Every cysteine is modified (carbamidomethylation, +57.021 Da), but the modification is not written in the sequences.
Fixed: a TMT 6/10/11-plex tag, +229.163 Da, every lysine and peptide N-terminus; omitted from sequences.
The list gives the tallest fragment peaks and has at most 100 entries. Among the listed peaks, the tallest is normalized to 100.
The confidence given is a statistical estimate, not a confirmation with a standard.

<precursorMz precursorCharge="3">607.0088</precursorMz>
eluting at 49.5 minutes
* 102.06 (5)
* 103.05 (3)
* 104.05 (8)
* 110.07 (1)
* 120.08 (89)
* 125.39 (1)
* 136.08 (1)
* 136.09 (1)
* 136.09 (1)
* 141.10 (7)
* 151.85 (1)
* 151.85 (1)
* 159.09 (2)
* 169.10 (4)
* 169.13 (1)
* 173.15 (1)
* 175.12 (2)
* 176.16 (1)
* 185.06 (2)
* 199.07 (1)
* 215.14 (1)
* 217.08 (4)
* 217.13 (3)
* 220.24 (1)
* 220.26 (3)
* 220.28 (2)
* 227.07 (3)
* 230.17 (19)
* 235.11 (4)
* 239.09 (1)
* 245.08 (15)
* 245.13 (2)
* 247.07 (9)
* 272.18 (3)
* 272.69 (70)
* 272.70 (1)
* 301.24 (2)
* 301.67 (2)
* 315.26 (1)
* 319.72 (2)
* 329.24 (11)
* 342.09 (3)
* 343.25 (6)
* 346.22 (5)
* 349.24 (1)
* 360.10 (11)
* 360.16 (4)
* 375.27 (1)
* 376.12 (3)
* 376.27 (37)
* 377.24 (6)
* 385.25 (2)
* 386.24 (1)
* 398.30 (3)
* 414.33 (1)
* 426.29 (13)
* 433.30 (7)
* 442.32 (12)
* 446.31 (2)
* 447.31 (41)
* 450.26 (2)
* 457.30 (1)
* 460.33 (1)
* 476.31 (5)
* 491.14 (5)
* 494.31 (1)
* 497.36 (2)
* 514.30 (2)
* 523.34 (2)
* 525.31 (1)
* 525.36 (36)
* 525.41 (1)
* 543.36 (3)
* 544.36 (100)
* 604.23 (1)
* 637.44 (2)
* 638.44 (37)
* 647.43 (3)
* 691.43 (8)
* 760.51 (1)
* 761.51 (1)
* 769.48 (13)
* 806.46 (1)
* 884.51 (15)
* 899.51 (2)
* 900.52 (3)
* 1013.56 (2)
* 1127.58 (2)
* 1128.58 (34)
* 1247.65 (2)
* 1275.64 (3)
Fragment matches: y1 (376.27); y2 (447.31); y3 (544.36); y3++ (272.69); y4 (691.43); y4++ (346.22); y5 (806.46); b2 (426.29); b3 (525.36); b4 (638.44); b5 (769.48); b6 (884.51); b7 (1013.56); b8 (1128.58); b9 (1275.64); a2 (398.30); a3 (497.36); a9 (1247.65); int. PA-CO (141.10); int. PA (169.10); int. DE-CO (217.08); int. DE-H2O (227.07); int. DE (245.08); int. LM (245.13); int. MD (247.07); int. DED-H2O (342.09); int. DED (360.10); int. LMD (360.16); int. MDE (376.12); int. MDED (491.14); immonium E (102.06); immonium M (104.05); immonium F (120.08); intact tag (230.17)
Peptide call: PVVLMDEDFPAK
Confidence in the match: confident, 99%
Mods: only the fixed ones; Elemental formula: C78[13C]8H137N15[15N]2O23S; Mass error: +2.3 ppm; Matched intensity: 82%; Bonds covered: 10 of 11; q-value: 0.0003; Protein's organism: Oceanidesulfovibrio marinus; Measured neutral mass: 1818.005 Da; Residues the ladder does not order: P1-V2

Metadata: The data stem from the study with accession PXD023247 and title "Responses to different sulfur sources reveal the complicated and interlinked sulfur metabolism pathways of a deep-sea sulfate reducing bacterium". The material is from Oceanidesulfovibrio marinus. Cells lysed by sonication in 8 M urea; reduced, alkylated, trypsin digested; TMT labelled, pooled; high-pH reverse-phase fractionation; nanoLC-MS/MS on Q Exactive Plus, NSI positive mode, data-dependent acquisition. Recorded for this sample: run type: fraction series; strain: CS1; material: cells. The peptides result from digestion with trypsin. Note that the data were acquired on Q Exactive Plus with HCD fragmentation.